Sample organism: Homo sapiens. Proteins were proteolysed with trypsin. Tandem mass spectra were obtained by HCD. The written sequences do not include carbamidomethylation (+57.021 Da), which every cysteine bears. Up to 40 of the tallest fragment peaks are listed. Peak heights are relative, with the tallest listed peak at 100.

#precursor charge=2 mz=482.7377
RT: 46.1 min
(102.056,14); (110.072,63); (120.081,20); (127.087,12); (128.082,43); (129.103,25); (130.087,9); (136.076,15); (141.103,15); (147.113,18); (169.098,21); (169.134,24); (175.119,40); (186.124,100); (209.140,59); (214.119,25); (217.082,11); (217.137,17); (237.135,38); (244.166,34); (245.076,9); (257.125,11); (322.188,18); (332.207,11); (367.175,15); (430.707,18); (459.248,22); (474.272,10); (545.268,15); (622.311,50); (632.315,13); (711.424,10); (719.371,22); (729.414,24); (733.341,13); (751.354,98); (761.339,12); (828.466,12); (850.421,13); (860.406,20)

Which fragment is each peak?
| m/z | ion |
|---|---|
| 175.119 | y1 +R |
| 322.188 | y2 +F |
| 459.248 | y3 +H |
| 622.311 | y4 +Y |
| 751.354 | y5 +E |
| 850.421 | y6 +V |
| 214.119 | b2 +NV |
| 733.341 | y5-H2O |
| 367.175 | y5-H2O²⁺ |
| 186.124 | a2 |
| 102.056 | imm E |
| 110.072 | imm H |
| 120.081 | imm F |
| 136.076 | imm Y |

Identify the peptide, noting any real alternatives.
NVEYHFR
Estimated confidence: 0.99
Other contenders: none close

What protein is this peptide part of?
Titin (TTN, Q8WZ42), residues 31222 to 31228.